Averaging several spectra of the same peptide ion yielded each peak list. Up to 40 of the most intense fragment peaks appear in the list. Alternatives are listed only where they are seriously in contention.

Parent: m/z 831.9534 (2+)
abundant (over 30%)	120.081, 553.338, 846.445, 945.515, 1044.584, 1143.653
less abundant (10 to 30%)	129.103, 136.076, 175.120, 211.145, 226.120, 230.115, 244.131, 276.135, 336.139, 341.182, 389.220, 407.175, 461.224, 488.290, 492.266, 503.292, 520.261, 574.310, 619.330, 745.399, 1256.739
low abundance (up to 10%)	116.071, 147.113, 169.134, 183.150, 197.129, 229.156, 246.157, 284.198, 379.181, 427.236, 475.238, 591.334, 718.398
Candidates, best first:
#1 MGFALVVVTNQSGIAR (confident, 99%)
Theoretical neutral mass: 1661.8923 Da | From protein: D-glycero-beta-D-manno-heptose-1,7-bisphosphate 7-phosphatase (gmhB, P63228) | Residues: 45-60 | Order not shown by the fragments: M1-F3, N10-Q11, S12-I14
Fragment ions: {"1044.58": "y10", "945.52": "y9", "1143.65": "y11", "846.45": "y8", "120.08": "imm(F)", "336.14": "b3", "407.18": "b4", "520.26": "b5", "276.14": "int. GFA", "175.12": "y1", "1256.74": "y12", "745.40": "y7", "492.27": "a5", "619.33": "b6", "389.22": "int. GFAL", "503.29": "y5", "591.33": "a6", "379.18": "a4", "246.16": "y2", "284.20": "int. ALV", "718.40": "b7"}

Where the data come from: The specimen is from Escherichia coli. Fragmentation used: HCD.